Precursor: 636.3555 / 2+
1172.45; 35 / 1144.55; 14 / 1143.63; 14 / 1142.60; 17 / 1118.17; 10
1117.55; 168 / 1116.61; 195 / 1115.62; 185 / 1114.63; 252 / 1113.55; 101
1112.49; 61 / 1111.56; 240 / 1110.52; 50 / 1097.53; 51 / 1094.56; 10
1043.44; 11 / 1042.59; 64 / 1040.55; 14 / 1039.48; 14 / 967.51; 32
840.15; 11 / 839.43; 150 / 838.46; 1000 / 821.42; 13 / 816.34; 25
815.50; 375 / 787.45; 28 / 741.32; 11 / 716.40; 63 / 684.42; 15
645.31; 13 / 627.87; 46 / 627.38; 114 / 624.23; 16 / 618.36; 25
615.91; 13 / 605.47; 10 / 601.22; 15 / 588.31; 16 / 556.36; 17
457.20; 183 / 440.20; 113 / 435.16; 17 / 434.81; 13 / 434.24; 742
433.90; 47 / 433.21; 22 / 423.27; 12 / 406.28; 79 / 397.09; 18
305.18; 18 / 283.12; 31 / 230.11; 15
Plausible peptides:
- (tmtpro)-EPGGAVPGQR [0.99]
PTMs: a TMTpro tag on the N-terminus
Chemical formula: C48[13C]7H91N15[15N]2O17
Theoretical neutral mass: 1270.6954 Da
Share of listed intensity explained: 61%
Cleavages seen: 4 of 9
Protein match: Phospholipid/glycerol acyltransferase (KY5_4534, A0A291QD54)
Position in protein: 62-71
Neutral mass: 1270.696 Da
Peaks accounted for: 406.28 [a1] | 434.24 [b1] | 440.20 [y4-NH3] | 457.20 [y4] | 627.38 [y6 or b4-H2O] | 716.40 [b5] | 787.45 [a6] | 815.50 [b6] | 816.34 [b6 isotope] | 838.46 [y9] | 839.43 [y9 isotope] | 1097.53 [b9]

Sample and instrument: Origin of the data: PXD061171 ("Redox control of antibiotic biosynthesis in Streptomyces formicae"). Sample source (organism): Streptomyces formicae. The protease here was trypsin. Instrument: Orbitrap Eclipse; fragmentation: CID. Low-resolution MS/MS; allow 0.5 m/z on fragment masses.